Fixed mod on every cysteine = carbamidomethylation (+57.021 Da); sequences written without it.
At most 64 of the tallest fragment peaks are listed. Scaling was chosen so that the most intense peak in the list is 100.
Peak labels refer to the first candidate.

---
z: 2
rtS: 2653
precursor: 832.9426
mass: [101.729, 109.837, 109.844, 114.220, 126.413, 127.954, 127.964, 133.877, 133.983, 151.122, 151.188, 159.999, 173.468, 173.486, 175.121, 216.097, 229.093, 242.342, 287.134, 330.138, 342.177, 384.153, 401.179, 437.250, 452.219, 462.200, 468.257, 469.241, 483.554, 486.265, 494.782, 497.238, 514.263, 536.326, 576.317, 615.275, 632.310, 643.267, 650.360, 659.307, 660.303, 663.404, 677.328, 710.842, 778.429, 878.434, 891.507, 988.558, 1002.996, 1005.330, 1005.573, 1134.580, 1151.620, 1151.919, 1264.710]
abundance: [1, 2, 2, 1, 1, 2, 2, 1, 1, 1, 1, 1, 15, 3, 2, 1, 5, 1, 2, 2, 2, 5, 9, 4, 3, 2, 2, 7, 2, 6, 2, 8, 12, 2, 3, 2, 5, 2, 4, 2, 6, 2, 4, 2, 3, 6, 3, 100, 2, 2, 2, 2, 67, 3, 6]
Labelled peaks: 175.121 (y1), 437.250 (y3), 536.326 (y4), 650.360 (y5), 778.429 (y6), 891.507 (y7), 988.558 (y8), 494.782 (y8++), 1151.620 (y9), 576.317 (y9++), 1264.710 (y10), 287.134 (b3), 401.179 (b4), 514.263 (b5), 677.328 (b6), 486.265 (y8-NH3++), 1134.580 (y9-NH3), 384.153 (b4-NH3), 497.238 (b5-NH3), 659.307 (b6-H2O), 660.303 (b6-NH3), 216.097 (internal TN), 229.093 (internal NN), 342.177 (internal NNI)
Potential peptides:
* ATNNIYPLQNVYVR [confident, 99%]
Modified residues: none; Chemical formula: C75H117N21O22; Precursor error: +1.5 ppm; Cleavages seen: 10 of 13; Protein match: Small ribosomal subunit protein eS1 (rps1a, B6K2Q6); Observed mass: 1663.871 Da; Order not fixed by the main ion series: A1-N3, Y12-V13

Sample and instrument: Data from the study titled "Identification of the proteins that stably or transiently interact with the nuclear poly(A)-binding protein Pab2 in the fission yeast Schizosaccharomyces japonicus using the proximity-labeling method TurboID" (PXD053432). The origin of the sample is Schizosaccharomyces japonicus. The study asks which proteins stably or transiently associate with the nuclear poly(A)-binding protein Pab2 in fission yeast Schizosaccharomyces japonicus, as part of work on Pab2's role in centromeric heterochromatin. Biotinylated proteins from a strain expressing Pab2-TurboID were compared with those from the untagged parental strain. Conditions of this sample: material: vegetative cells; genotype: parental strain (untagged); treatment: no bait (parental control); extract: streptavidin enrichment of biotinylated proteins. For digestion, trypsin was used. Spectra were recorded on Orbitrap Fusion using HCD fragmentation.